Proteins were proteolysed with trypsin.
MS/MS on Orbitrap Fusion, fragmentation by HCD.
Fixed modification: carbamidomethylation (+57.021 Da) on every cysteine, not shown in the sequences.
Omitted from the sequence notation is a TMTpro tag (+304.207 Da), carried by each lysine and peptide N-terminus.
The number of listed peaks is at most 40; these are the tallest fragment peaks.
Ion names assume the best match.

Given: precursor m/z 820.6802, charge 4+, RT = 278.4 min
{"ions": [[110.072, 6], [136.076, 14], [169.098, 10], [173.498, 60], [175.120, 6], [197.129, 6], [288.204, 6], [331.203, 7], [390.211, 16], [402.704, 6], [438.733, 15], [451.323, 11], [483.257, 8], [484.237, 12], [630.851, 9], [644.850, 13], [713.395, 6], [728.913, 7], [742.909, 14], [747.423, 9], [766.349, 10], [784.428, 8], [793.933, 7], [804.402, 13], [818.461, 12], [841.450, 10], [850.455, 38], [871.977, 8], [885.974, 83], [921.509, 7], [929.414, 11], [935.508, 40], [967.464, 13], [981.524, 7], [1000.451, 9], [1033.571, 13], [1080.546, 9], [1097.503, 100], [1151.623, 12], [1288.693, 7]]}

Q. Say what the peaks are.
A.
ion	m/z
y1	175.120
y3	390.211
y6	766.349
y7	929.414
y8	1000.451
y9	1097.503
b4	747.423
b5	818.461
b6	981.524
b8	1151.623
b9	1288.693
b9++	644.850
b11++	742.909
b13++	850.455
b14++	885.974
b15++	935.508
b12-H2O++	784.428
b13-H2O++	841.450
b17-H2O++	1033.571
internal PA	169.098
internal PV	197.129
internal PVTNA	483.257
immonium H	110.072
immonium Y	136.076

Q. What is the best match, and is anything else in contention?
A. {"EIAEAYLGHPVTNAVITVPAYFNDSQR": 0.99}

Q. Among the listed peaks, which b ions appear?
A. b4, b5, b6, b8, b9, b11, b13, b14 and b15.